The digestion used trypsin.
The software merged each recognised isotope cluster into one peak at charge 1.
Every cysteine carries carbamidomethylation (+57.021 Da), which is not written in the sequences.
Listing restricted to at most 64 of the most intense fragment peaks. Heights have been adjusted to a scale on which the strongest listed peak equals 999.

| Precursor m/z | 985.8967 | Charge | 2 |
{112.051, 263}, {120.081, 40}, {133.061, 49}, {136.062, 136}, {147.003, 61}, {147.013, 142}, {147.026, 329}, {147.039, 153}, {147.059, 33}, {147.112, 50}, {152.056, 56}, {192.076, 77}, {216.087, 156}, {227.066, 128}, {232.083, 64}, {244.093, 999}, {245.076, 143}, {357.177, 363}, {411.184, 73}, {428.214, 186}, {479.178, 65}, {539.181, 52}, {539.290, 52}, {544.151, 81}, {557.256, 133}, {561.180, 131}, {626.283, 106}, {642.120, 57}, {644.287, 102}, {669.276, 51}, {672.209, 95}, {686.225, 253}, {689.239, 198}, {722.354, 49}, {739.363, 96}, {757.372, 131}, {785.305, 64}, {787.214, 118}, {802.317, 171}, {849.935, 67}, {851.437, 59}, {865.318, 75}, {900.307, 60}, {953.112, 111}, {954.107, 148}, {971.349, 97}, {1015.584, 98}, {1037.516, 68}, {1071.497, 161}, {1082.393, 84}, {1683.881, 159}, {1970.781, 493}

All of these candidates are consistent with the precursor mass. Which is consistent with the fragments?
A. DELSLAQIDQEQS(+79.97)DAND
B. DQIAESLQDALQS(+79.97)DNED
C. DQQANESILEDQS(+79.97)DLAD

B = DQIAESLQDALQS(+79.97)DNED.

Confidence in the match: high, 99%
Marked peaks: 244.09 b2; 1970.78 precursor; 357.18 b3; 689.24 y6-H3PO4; 428.21 b4; 802.32 y7-H3PO4; 1071.50 b10; 245.08 y2-H2O; 557.26 b5; 561.18 y5-H3PO4; 757.37 b7; 227.07 b2-NH3; 787.21 y6; 626.28 b6-H2O; 644.29 b6; 739.36 b7-H2O; 411.18 b4-NH3